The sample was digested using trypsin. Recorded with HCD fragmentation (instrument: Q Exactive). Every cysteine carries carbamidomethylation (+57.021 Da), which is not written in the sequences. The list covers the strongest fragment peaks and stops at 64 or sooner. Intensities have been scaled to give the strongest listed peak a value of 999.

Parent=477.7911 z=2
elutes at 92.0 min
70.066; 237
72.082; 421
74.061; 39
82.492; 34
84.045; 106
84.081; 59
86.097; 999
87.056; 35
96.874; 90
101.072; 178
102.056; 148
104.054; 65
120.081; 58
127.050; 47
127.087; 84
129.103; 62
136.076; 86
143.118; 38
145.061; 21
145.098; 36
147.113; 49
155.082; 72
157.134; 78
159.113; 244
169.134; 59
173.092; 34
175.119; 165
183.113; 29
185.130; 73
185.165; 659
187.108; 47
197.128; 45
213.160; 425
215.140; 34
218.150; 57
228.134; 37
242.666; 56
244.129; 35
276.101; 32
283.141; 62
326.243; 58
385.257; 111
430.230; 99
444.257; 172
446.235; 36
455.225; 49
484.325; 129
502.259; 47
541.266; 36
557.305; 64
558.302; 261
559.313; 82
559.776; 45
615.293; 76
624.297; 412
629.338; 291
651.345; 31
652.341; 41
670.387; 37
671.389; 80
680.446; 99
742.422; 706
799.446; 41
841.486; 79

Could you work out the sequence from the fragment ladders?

The precursor sits at m/z 477.7911 with charge 2+, so the neutral mass is 953.568 Da.

Reading the y ions from the C-terminus, with water plus a proton (19.018) as the start:
y1 175.119: +156.101 = R
y(n) 444.257: +269.138 = residues not identified by this step
y(n) 558.302: +114.045 = N
y(n) 629.338: +71.036 = A
y(n) 742.422: +113.084 = L/I
y(n) 841.486: +99.064 = V
Subtract the last y ion from the whole peptide (MH+): 113.09 = L/I

b-ion ladder, read starting at the N-terminus, from a single proton (1.007):
b2 213.160: +212.153 = a gap, perhaps L/I + V
b3 326.243: +113.083 = L/I

Putting the steps together: LVLAN(269.138 Da)R. This is not a full sequence. Leu and Ile weigh the same, so both are written L.

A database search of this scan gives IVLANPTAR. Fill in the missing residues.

PTA weighs 269.138, for the gap of 269.138.
The whole peptide comes to 953.566 Da, against 953.568 measured.

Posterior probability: 99%
Ions assigned: 70.066 [Imm-P], 72.082 [Imm-V], 74.061 [Imm-T], 86.097 [Imm-L/I], 87.056 [Imm-N], 145.098 [int TA-CO], 157.134 [int LA-CO], 173.092 [int TA], 175.119 [y1], 185.130 [int LA], 185.165 [a2], 213.160 [b2], 326.243 [b3], 444.257 [y4], 558.302 [y5], 629.338 [y6], 742.422 [y7], 841.486 [y8]
Probably co-isolated: GPQIGDPIR, 2+, precursor 476.76. Ions: 155.082 [b2], 283.141 [b3], 385.257 [y3], 557.305 [y5], 670.387 [y6]